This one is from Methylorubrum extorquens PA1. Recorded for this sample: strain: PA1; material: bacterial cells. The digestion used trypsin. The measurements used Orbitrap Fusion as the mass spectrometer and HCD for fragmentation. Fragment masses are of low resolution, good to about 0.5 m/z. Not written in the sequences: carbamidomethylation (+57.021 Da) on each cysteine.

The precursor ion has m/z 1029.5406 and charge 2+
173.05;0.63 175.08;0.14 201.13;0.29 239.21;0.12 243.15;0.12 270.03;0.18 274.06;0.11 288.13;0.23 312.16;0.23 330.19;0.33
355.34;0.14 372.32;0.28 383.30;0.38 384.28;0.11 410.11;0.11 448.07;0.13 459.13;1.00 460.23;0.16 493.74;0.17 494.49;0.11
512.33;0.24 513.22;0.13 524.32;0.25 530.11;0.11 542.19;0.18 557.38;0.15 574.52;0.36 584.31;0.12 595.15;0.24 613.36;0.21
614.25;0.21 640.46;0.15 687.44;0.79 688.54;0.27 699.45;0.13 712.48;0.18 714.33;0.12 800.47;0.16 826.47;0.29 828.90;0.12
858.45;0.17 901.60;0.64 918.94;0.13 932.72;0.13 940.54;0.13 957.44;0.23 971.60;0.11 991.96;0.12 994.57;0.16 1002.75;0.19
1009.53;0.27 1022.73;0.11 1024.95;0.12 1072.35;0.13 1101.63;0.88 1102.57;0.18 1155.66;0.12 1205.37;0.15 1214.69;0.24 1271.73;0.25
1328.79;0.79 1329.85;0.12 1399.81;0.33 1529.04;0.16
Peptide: TVSLEEAGGLAETLLDGQVR
Conf.: 99%
Modifications: none
Precursor error: +1.3 ppm
Share of listed intensity explained: 59%
Bond coverage: 13 of 19
Precursor neutral mass: 2057.067 Da
Interpreted peaks: 173.05 = a2 | 175.08 = y1 | 201.13 = b2 | 288.13 = b3 | 383.30 = b4-H2O | 459.13 = y4 | 460.23 = y4 13C | 512.33 = b5-H2O | 557.38 = y5-NH3 | 574.52 = y5 | 687.44 = y6 | 688.54 = y6 13C | 712.48 = b7-H2O | 800.47 = y7 | 826.47 = b9-H2O | 901.60 = y8 | 957.44 = b10 | 1101.63 = y10 | 1102.57 = y10 13C | 1214.69 = y11 | 1271.73 = y12 | 1328.79 = y13 | 1329.85 = y13 13C | 1399.81 = y14